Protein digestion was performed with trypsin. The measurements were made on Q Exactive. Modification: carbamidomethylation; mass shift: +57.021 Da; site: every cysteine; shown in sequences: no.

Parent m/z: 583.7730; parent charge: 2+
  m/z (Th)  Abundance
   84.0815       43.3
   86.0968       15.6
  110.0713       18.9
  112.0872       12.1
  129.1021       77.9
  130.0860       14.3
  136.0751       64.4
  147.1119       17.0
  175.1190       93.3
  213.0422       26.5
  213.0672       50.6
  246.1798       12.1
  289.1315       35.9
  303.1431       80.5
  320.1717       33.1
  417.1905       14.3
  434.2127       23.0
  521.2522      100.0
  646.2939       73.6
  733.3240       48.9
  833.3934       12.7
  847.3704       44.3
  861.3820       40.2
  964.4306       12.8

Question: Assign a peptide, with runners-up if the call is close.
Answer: {"YRNPDSGAMR": "99%"}

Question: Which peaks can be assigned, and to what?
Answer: 112.09 imm(R-17), 136.08 imm(Y), 175.12 y(1), 289.13 y(2)-17, 303.14 b(2)-17, 320.17 b(2), 417.19 b(3)-17, 434.21 b(3), 521.25 y(5), 646.29 b(5), 733.32 b(6), 833.39 a(8), 847.37 y(8), 861.38 b(8)